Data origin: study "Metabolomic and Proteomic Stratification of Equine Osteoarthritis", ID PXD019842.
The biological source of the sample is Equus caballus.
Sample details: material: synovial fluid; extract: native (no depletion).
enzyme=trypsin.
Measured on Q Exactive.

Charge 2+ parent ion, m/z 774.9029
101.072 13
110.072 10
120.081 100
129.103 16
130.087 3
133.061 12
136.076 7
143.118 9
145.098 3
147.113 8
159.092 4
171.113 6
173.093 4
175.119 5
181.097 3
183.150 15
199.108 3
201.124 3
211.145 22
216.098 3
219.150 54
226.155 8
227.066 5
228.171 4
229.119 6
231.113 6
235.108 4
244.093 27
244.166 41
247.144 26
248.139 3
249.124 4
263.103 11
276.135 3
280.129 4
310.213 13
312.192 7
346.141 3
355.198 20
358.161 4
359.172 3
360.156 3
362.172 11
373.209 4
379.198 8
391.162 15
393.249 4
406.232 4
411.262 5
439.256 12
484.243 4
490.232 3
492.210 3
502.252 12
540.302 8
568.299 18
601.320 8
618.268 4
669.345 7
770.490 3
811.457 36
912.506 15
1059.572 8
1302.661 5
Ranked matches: {"VFDQFTPLVEEPK": 0.99}
PTMs: none
Molecular formula: C73H109N15O22
Monoisotopic mass: 1547.7872 Da
Intensity explained: 85%
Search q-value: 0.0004
Source protein: Albumin (ALB, P35747)
Protein's organism: Equus caballus
Neutral mass: 1547.791 Da
Residues the ladder does not order: V1-F2, P7-L8
Ion assignments:
101.072 13 Imm-Q
110.072 10 ?
120.081 100 Imm-F
129.103 16 y(1)-H2O
130.087 3 y(1)-NH3
133.061 12 ?
136.076 7 ?
143.118 9 ?
145.098 3 ?
147.113 8 y(1)
159.092 4 ?
171.113 6 internal TP-CO
173.093 4 ?
175.119 5 ?
181.097 3 internal TP-H2O
183.150 15 internal PL-CO
199.108 3 internal TP
201.124 3 internal VE-CO
211.145 22 internal PL
216.098 3 internal DQ-CO
219.150 54 a(2)
226.155 8 y(2)-H2O
227.066 5 ?
228.171 4 ?
229.119 6 internal VE
231.113 6 internal FT-H2O
235.108 4 internal FD-CO
244.093 27 internal DQ
244.166 41 y(2)
247.144 26 b(2)
248.139 3 internal QF-CO
249.124 4 internal FT
263.103 11 internal FD
276.135 3 internal QF
280.129 4 ?
310.213 13 internal PLV
312.192 7 internal TPL
346.141 3 ?
355.198 20 y(3)-H2O
358.161 4 internal VEE
359.172 3 ?
360.156 3 ?
362.172 11 b(3)
373.209 4 y(3)
379.198 8 ?
391.162 15 internal FDQ
393.249 4 ?
406.232 4 y(7)++
411.262 5 internal TPLV
439.256 12 internal PLVE
484.243 4 y(4)-H2O
490.232 3 b(4)
492.210 3 internal DQFT
502.252 12 y(4)
540.302 8 ?
568.299 18 internal PLVEE
601.320 8 y(5)
618.268 4 ?
669.345 7 ?
770.490 3 ?
811.457 36 y(7)
912.506 15 y(8)
1059.572 8 y(9)
1302.661 5 y(11)